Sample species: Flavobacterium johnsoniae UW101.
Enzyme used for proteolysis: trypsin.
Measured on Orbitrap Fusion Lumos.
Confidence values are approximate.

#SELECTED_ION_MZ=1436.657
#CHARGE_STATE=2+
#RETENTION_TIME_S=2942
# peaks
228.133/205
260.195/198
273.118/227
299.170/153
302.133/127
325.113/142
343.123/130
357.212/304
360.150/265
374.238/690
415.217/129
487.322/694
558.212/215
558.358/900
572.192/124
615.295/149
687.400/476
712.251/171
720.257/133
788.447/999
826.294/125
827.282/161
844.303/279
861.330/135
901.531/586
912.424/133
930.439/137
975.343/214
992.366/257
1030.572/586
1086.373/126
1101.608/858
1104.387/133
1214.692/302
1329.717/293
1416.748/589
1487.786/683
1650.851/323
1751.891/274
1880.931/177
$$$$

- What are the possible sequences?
  SGQSSEGNNMETYASDIAELTEALNLK (near certain)

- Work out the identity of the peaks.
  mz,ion
228.133,int(LN)
260.195,y2
273.118,b3
299.170,int(ALN)
302.133,int(TEA)
343.123,b4-NH3
357.212,y3-NH3
360.150,b4
374.238,y3
415.217,int(AELT)
487.322,y4
558.212,b6-H2O
558.358,y5
687.400,y6
788.447,y7
844.303,b9-NH3
861.330,b9
901.531,y8
975.343,b10-NH3
992.366,b10
1030.572,y9
1101.608,y10
1104.387,b11-NH3
1214.692,y11
1329.717,y12
1416.748,y13
1487.786,y14
1650.851,y15
1751.891,y16
1880.931,y17